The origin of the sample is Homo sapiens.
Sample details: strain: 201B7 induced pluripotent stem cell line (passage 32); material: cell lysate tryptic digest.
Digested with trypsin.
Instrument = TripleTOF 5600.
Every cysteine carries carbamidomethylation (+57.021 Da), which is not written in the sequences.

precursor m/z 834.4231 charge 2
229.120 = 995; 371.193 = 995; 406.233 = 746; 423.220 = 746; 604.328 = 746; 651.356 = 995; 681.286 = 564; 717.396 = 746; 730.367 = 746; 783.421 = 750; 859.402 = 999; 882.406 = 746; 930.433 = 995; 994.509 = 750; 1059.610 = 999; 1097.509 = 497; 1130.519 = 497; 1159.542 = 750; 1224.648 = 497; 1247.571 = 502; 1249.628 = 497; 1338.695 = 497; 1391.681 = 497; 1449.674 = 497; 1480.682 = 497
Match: DLTNKHGIEDIGDIK
Probability: 60%
Observed mass: 1666.832 Da
Fragment matches:
229.120 = 995 b2; 371.193 = 995 none; 406.233 = 746 none; 423.220 = 746 none; 604.328 = 746 y11-17^2; 651.356 = 995 none; 681.286 = 564 none; 717.396 = 746 none; 730.367 = 746 none; 783.421 = 750 none; 859.402 = 999 none; 882.406 = 746 none; 930.433 = 995 none; 994.509 = 750 none; 1059.610 = 999 none; 1097.509 = 497 none; 1130.519 = 497 none; 1159.542 = 750 none; 1224.648 = 497 y11; 1247.571 = 502 none; 1249.628 = 497 none; 1338.695 = 497 y12; 1391.681 = 497 none; 1449.674 = 497 none; 1480.682 = 497 none